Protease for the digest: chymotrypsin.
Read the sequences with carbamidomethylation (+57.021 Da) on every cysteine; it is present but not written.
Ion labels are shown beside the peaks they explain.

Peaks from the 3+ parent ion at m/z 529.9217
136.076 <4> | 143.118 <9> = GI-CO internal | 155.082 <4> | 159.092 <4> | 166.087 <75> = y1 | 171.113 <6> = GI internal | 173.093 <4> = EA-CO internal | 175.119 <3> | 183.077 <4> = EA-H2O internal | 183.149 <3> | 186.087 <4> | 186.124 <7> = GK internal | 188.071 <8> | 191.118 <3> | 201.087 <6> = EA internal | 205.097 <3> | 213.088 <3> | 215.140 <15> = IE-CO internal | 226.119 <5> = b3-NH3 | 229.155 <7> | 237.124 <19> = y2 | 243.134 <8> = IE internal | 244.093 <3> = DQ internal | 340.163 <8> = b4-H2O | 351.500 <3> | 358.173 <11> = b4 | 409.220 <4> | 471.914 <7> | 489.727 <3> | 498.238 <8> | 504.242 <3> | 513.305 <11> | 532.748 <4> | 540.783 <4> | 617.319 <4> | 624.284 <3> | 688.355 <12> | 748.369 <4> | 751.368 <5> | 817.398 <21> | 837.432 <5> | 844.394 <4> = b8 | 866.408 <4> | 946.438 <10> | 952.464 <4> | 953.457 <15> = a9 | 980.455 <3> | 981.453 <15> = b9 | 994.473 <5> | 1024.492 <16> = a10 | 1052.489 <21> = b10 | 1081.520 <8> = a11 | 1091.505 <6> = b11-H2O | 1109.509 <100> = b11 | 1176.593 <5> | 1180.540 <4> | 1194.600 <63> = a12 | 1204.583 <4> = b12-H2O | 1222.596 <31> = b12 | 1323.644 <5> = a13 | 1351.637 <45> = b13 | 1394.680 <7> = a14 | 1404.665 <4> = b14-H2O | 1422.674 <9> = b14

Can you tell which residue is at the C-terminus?
Phenylalanine (F).

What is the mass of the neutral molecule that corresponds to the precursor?
That works out to 1586.743 Da: (m/z − 1.00728) × 3.

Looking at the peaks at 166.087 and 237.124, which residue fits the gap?
The gap amounts to 71.037; the matching residue is alanine (A) at residue mass 71.037.

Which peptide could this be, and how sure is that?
{"GGKDQSDRHAGIEAF": "99%"}

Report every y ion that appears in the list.
y1 and y2.